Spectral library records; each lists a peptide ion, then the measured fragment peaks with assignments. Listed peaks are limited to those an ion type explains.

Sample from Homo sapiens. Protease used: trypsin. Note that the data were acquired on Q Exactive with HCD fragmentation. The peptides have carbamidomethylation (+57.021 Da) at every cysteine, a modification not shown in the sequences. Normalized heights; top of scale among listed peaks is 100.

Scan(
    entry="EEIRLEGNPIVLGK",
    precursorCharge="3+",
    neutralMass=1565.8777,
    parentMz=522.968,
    msms=[(129.103, 100, "y1-H2O"), (204.134, 63, "y2"), (416.287, 61, "y4"), (923.461, 54, "b8-H2O"), (317.219, 49, "y3"), (147.113, 49, "y1"), (313.716, 45, "y6^2+"), (510.268, 39, "b4-H2O"), (626.424, 31, "y6"), (130.087, 30, "y1-NH3"), (310.213, 29, "int(PIV)"), (623.353, 28, "b5-H2O"), (186.124, 24, "y2-H2O"), (941.468, 22, "b8"), (752.401, 19, "b6-H2O"), (809.417, 19, "b7-H2O"), (102.056, 19, "a1"), (529.373, 17, "y5"), (924.451, 15, "b8-NH3"), (187.107, 6, "y2-NH3")]
)
Est. probability: 0.99

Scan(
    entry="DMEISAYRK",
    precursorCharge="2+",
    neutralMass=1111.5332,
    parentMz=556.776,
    msms=[(624.349, 100, "y5"), (219.080, 91, "a2"), (247.076, 61, "b2"), (737.433, 58, "y6"), (376.119, 47, "b3"), (866.479, 44, "y7"), (129.103, 25, "y1-H2O"), (537.319, 20, "y4"), (147.113, 16, "y1"), (424.736, 13, "y7-H2O^2+"), (130.087, 12, "y1-NH3"), (102.056, 12, "E immonium"), (848.463, 10, "y7-H2O"), (466.280, 9, "y3"), (433.741, 9, "y7^2+"), (136.076, 9, "Y immonium"), (201.124, 8, "int(IS)"), (478.242, 7, "int(SAYR)"), (607.324, 7, "y5-NH3"), (261.090, 7, "int(ME)"), (369.220, 4, "y6^2+"), (183.113, 3, "int(IS-H2O)"), (286.187, 3, "y2-NH3"), (312.677, 3, "y5^2+"), (499.263, 3, "y8^2+"), (849.453, 3, "y7-NH3"), (104.053, 3, "M immonium"), (229.065, 3, "b2-H2O")]
)
Est. probability: 0.99

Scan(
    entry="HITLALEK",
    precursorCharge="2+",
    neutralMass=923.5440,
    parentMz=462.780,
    msms=[(110.072, 100, "H immonium"), (223.156, 78, "a2"), (251.151, 46, "b2"), (129.103, 46, "y1-H2O"), (674.410, 43, "y6"), (147.113, 37, "y1"), (536.321, 36, "b5"), (130.087, 30, "y1-NH3"), (258.145, 22, "y2-H2O"), (102.056, 20, "E immonium"), (787.497, 18, "y7"), (286.176, 17, "int(TLA)"), (276.156, 14, "y2"), (215.139, 12, "int(IT)"), (389.241, 11, "y3"), (649.404, 11, "b6"), (460.278, 11, "y4"), (399.261, 10, "int(ITLA)"), (465.285, 8, "b4"), (185.129, 8, "int(LA)"), (352.199, 7, "b3"), (508.326, 7, "a5"), (157.134, 6, "int(LA-CO)"), (243.134, 5, "int(LE)"), (447.273, 5, "b4-H2O"), (518.309, 5, "b5-H2O"), (778.446, 5, "b7"), (621.411, 4, "a6")]
)
Est. probability: 0.99

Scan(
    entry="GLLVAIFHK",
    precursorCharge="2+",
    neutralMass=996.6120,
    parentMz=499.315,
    msms=[(143.118, 100, "a2"), (120.082, 81, "F immonium"), (615.361, 66, "y5"), (714.434, 63, "y6"), (171.113, 50, "b2"), (110.072, 45, "H immonium"), (284.171, 44, "y2"), (284.198, 42, "b3"), (129.103, 39, "y1-H2O"), (285.136, 25, "int(FH)"), (147.113, 23, "y1"), (431.242, 22, "y3")]
)
Est. probability: 0.99

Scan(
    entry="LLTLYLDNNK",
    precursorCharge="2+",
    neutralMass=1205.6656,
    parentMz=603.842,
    msms=[(199.181, 100, "a2"), (766.375, 63, "y6"), (227.176, 51, "b2"), (187.145, 47, "int(LT-CO)"), (980.510, 38, "y8"), (490.227, 37, "y4"), (310.214, 33, "b3-H2O"), (215.140, 30, "int(LT)"), (375.200, 28, "y3"), (136.076, 22, "Y immonium"), (328.224, 22, "b3"), (129.103, 22, "y1-H2O"), (879.455, 22, "y7"), (249.160, 14, "int(LY-CO)"), (261.157, 13, "y2"), (277.154, 12, "int(LY)"), (378.203, 12, "int(TLY)"), (147.113, 8, "y1"), (749.351, 8, "y6-NH3"), (358.174, 8, "y3-NH3"), (197.129, 7, "int(LT-H2O)"), (473.199, 7, "y4-NH3"), (130.087, 6, "y1-NH3"), (392.182, 6, "int(YLD)"), (360.194, 5, "int(TLY-H2O)"), (244.129, 3, "y2-NH3"), (343.161, 3, "int(LDN)"), (1093.584, 3, "y9"), (230.077, 3, "int(DN)"), (506.230, 3, "int(YLDN)"), (423.298, 2, "b4-H2O"), (586.286, 2, "y5-NH3")]
)
Est. probability: 0.99